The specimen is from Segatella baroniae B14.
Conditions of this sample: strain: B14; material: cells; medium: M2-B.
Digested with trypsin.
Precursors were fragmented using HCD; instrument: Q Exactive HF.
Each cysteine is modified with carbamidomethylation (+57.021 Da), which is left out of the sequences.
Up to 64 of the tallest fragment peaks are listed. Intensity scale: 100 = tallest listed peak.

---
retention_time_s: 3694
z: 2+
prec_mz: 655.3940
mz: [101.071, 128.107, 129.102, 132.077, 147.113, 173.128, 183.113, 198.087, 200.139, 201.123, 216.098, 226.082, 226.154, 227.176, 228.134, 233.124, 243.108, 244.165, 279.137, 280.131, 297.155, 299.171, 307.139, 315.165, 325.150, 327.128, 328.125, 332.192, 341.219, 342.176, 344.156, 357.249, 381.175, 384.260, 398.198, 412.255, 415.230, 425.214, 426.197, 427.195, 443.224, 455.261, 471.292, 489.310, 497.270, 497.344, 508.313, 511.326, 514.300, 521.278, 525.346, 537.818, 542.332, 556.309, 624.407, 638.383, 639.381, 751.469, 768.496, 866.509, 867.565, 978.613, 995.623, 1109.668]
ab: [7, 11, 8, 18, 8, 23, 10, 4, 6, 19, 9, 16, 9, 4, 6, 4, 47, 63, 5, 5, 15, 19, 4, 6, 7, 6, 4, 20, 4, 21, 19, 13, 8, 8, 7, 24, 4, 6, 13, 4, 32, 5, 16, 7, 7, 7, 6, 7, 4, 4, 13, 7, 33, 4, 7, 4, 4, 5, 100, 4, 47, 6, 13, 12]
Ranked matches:
  VTNQVILANLPK, 99%
PTMs: none; Formula: C59H104N16O17; Monoisotopic mass: 1308.7765 Da; Intensity explained: 75%; Backbone bonds with an ion: 9 of 11; Source protein: Putative lipoprotein (PBR_1095, D8E006); Location: 374-385; Species: Segatella baroniae; Measured neutral mass: 1308.773 Da; Residues the ladder does not order: V1-T2
Peak assignments:
m/z 768.496: y7
m/z 244.165: y2
m/z 867.565: y8
m/z 243.108: int NQ
m/z 542.332: y5
m/z 443.224: b4
m/z 412.255: int ILAN
m/z 173.128: a2
m/z 342.176: int NQV
m/z 201.123: b2
m/z 299.171: int LAN
m/z 344.156: int TNQ
m/z 471.292: y4
m/z 297.155: b3-H2O
m/z 357.249: y3
m/z 426.197: b4-NH3
m/z 995.623: y9
m/z 1109.668: y10
m/z 183.113: b2-H2O
m/z 216.098: int TN
m/z 226.154: y2-H2O
m/z 147.113: y1
m/z 129.102: y1-H2O
m/z 101.071: Imm-Q
m/z 228.134: int QV
m/z 315.165: b3
m/z 425.214: b4-H2O
m/z 200.139: int QV-CO
m/z 455.261: int NQVI
m/z 751.469: y7-NH3
m/z 198.087: int TN-H2O
m/z 341.219: int QVI
m/z 227.176: int IL
m/z 638.383: y6-NH3
m/z 415.230: a4